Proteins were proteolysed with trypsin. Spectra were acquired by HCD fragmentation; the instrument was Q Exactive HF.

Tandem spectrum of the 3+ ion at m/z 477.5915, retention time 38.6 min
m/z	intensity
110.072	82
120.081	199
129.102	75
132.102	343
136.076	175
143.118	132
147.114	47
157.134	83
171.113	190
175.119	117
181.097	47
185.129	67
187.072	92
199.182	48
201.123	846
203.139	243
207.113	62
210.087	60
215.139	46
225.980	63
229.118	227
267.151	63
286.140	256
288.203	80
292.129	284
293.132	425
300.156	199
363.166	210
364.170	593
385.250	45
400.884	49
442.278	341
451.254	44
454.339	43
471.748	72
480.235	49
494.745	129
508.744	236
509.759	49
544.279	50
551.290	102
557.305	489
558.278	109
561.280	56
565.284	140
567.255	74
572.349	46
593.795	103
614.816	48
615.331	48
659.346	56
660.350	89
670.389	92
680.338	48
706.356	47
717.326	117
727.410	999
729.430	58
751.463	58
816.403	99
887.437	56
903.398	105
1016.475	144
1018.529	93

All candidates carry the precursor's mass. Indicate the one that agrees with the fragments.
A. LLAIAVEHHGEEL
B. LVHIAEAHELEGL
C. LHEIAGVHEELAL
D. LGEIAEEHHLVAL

The answer is D. The counts of b and y ions that match are 2 for A, 3 for B, 5 for C and 10 for D.

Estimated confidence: 99%
Matched peaks: 110.072 [Imm-H], 132.102 [y1], 143.118 [a2], 171.113 [b2], 185.129 [y2-H2O], 203.139 [y2], 300.156 [b3], 508.744 [b9++], 557.305 [y10-H2O++], 565.284 [b10++], 614.816 [b11++], 659.346 [y12++], 1016.475 [b9], 1018.529 [y9]